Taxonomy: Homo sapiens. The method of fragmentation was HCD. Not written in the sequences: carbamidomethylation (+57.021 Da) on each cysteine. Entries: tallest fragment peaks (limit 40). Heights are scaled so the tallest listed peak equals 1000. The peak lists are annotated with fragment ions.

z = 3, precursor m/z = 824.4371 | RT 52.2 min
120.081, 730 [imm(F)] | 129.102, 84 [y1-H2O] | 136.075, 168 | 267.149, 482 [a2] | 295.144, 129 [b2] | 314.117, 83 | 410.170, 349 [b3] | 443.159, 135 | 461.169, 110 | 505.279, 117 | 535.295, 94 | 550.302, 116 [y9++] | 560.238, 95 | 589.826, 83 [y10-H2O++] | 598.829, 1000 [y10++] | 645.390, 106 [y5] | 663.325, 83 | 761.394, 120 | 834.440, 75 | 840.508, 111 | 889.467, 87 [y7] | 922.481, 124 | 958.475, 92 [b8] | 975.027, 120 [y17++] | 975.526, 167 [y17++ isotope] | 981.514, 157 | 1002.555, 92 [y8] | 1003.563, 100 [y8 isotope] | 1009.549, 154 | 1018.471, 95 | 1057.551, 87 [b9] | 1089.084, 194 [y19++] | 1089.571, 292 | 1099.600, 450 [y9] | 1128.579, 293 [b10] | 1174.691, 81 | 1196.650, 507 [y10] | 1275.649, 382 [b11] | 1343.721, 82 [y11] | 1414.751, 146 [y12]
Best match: FFDLALNHVAFPPLEDKLEQK (prob. 0.99)
Modifications: none; Formula: C117H175N27O32; Theoretical neutral mass: 2470.2896 Da; Share of listed intensity explained: 74%; Backbone bonds with an ion: 11 of 20; Protein: Signal recognition particle subunit SRP68 (SRP68, Q9UHB9); Species: Homo sapiens; Observed mass: 2470.289 Da